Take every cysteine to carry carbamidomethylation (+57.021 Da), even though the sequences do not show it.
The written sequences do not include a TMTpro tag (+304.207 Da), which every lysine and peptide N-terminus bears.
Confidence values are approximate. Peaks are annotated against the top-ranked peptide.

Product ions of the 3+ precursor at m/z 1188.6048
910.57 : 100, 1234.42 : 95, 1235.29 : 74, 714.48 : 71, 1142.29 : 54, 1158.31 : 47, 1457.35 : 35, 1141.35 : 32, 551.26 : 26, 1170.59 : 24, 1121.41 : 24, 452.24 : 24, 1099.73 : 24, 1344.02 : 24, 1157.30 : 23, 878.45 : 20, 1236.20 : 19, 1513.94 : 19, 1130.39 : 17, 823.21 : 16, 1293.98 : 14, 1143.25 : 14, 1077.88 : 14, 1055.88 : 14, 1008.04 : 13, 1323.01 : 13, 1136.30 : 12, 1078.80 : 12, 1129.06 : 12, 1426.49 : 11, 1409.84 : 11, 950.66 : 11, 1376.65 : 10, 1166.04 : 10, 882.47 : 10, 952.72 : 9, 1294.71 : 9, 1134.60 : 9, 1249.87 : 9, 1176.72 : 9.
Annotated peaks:
- 878.45: y5
- 1249.87: y9
- 1409.84: y10
- 452.24: b6++
- 1077.88: b16++
- 1158.31: b17++
- 1293.98: b20++
- 1344.02: b21++
- 1457.35: b23++
- 1513.94: b24++
- 1134.60: y17-H2O++
Top candidate: HSSSTVFDLVEEYENICGSQVNILSK
Match confidence: 90%
Error: -5.2 ppm
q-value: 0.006
Protein's organism: Homo sapiens
Precursor neutral mass: 3562.793 Da
Order not fixed by the main ion series: H1-V6, F7-I16, G18-Q20, N22-I23, S25-K26

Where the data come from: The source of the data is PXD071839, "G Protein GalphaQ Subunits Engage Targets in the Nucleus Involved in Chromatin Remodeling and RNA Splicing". The sample under study is from Homo sapiens. Proximity labeling screen to identify signaling partners of the G protein alpha subunit Galphaq in HEK293A cells using TurboID fused to wild-type or constitutively active (Q209L) Galphaq, with a plasma membrane-targeted TurboID-CaaX as a non-specific control, each in triplicate. Biotinylated proteins were captured by streptavidin and quantified by TMT10plex multiplexed LC-MS/MS. Sample details: strain: HEK293A; material: cells; extract: streptavidin pulldown of biotinylated proteins; multiplexed conditions: Galphaq(Q209L)-TurboID, Galphaq(wild type)-TurboID, TurboID-CaaX control. The digestion used trypsin. Instrument and fragmentation method: Orbitrap Fusion, CID. The fragment scans are low resolution (about ±0.5 m/z).